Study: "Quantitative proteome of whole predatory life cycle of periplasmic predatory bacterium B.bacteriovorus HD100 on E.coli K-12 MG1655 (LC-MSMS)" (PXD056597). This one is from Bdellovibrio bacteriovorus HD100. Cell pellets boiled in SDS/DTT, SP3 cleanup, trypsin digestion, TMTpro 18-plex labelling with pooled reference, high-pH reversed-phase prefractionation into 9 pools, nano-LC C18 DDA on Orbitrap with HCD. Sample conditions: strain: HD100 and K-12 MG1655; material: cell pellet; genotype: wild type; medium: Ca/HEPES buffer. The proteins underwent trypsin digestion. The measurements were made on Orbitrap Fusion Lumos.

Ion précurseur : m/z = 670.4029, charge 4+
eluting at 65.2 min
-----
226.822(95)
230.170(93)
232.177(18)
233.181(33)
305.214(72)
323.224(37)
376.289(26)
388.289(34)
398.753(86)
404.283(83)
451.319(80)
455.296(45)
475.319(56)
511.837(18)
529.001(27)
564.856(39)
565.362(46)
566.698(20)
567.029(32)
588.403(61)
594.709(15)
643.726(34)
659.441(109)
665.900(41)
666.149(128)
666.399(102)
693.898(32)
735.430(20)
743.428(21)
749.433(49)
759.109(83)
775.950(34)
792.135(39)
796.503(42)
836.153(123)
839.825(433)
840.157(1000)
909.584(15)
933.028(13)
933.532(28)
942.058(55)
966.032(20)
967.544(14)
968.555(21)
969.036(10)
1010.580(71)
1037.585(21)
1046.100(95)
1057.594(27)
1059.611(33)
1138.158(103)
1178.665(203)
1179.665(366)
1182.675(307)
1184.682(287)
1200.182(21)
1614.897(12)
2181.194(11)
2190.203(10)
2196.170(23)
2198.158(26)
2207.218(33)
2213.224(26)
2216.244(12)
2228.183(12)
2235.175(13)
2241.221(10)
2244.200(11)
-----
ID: (tmtpro)-VALAHLLNREEMNK(tmtpro)K(tmtpro), probability 98%
PTMs: a TMTpro tag on the N-terminus, a TMTpro tag on K14 and a TMTpro tag on K15
Formula: C100[13C]21H207N27[15N]6O31S
Monoisotopic mass: 2677.5883 Da
Bonds covered: 10 of 14
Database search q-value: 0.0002
Species: Bdellovibrio bacteriovorus
Neutral mass: 2677.582 Da
Order taken from the database: N8-R9, M12-K14
Interpreted peaks:
ion	m/z
y1 +K(tmtpro)	451.319
y4^2 +MNK(tmtpro)	564.856
y6^2 +EE	693.898
y10^2	942.058
y11^2 +H	1010.580
y12^2 +A	1046.100
y13^3 +L	735.430
y14^2 +A	1138.158
y14^3	759.109
b1 +(tmtpro)-V	404.283
b2 +A	475.319
b3 +L	588.403
b4 +A	659.441
b5 +H	796.503
b5^2	398.753
b6 +L	909.584
b6^2	455.296
b7^2 +L	511.837
b11^2	775.950
b14^3 +MNK(tmtpro)	743.428
y10-17^2	933.532
y12-17^2	1037.585
a1	376.289
precursor-18^4	665.900
precursor-17^4	666.149
tag ion	305.214
y4^2 M+1	565.362
precursor-17^4 M+1	666.399